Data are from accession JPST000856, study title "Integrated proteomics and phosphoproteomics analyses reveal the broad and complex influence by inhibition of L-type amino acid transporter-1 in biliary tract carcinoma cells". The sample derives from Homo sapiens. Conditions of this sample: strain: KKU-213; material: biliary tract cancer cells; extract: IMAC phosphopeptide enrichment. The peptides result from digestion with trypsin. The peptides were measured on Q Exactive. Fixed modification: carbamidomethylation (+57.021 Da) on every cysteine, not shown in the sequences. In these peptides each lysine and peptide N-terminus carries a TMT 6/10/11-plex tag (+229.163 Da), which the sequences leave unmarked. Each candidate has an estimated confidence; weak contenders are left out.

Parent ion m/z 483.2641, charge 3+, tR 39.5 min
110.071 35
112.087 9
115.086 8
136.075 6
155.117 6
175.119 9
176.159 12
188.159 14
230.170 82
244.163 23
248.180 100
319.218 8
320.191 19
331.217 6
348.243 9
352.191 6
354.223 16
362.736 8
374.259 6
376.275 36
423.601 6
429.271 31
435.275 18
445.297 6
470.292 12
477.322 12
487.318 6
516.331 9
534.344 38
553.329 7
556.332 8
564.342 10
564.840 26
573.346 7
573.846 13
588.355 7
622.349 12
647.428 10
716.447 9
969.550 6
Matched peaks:
112.087  imm R-NH3
230.170  tag ion
244.163  b2 2+
331.217  b1
352.191  b4-H3PO4 2+
376.275  y1
470.292  b2-NH3
477.322  y2
487.318  b2
516.331  y3-H2O
534.344  y3
647.428  y4
716.447  y5-H3PO4
Peptide: TRM[Oxidation]S[Phospho]LGTK (confident)
Modified residues: oxidation on M3 and phosphorylation on S4
Molecular formula: C52[13C]8H109N14[15N]2O20PS
Calculated monoisotopic mass: 1446.7671 Da
Error: +2.3 ppm
Matched intensity: 39%
Backbone bonds with an ion: 6 of 7
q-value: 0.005
Order not shown by the fragments: M3-S4